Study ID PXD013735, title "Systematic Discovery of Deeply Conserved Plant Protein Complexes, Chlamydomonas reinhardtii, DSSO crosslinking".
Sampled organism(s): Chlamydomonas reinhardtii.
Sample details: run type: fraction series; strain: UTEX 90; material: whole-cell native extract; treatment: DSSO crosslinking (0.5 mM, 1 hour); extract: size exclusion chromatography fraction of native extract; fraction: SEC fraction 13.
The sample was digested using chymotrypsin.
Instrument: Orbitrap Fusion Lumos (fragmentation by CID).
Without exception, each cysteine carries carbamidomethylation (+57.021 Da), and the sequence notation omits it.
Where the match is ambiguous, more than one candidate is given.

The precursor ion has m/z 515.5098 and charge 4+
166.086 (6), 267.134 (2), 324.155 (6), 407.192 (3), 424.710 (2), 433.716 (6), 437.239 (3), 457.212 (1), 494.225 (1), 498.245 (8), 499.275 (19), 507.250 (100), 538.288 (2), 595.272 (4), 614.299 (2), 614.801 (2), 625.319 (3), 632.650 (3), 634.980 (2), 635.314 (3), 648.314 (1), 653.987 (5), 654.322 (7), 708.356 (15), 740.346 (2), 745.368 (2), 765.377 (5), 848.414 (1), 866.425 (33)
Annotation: 457.212 -> y3, 614.299 -> y10++, 634.980 -> y15+++, 653.987 -> y16+++, 745.368 -> b13++, 866.425 -> b15-H2O++, 614.801 -> y10++ iso1, 635.314 -> y15+++ iso1, 654.322 -> y16+++ iso1
Peptide matches: {"VGLRDYQDEKADVIM[Oxidation]KY": 0.90}
PTMs: oxidation on M15
Formula: C90H143N23O30S
Precursor mass error: +0.4 ppm
Explained intensity: 24%
Bond coverage: 5 of 16
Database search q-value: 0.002
Source protein: Uncharacterized protein (CHLRE_02g103550v5, A8I4H4)
Residues: 79-95
Species: Chlamydomonas reinhardtii
Observed mass: 2058.010 Da
Order not shown by the fragments: L3-Q7, D8-V13, M15-Y17